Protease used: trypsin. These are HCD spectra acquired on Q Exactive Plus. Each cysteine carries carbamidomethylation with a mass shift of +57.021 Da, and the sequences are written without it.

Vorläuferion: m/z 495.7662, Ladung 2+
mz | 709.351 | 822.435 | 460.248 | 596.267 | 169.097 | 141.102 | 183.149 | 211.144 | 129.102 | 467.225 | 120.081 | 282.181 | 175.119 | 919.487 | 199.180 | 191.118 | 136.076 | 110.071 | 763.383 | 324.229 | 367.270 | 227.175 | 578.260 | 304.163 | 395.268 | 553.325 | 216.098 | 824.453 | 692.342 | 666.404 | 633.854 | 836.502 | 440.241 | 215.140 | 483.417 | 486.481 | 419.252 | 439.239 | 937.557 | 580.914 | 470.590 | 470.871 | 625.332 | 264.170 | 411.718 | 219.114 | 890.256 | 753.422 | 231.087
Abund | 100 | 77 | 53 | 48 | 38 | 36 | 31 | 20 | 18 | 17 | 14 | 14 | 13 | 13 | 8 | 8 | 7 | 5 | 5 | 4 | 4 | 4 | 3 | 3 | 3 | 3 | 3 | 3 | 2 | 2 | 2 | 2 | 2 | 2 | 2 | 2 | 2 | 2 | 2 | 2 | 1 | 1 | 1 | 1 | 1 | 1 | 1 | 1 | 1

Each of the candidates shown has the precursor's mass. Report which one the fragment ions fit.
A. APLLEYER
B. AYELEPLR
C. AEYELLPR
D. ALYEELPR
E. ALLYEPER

The answer is A. Matched b and y ions stand at 12 for A, 3 for B, 3 for C, 3 for D and 4 for E.

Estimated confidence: very high, 99%
Annotated peaks: 136.076 Y immonium; 141.102 a2; 169.097 b2; 175.119 y1; 183.149 internal-PL-CO; 199.180 internal-LL-CO; 211.144 internal-PL; 227.175 internal-LL; 264.170 b3-H2O; 282.181 b3; 304.163 y2; 324.229 internal-PLL; 367.270 a4; 395.268 b4; 411.718 y6^2; 460.248 y7^2; 467.225 y3; 578.260 y4-H2O; 596.267 y4; 709.351 y5; 822.435 y6; 919.487 y7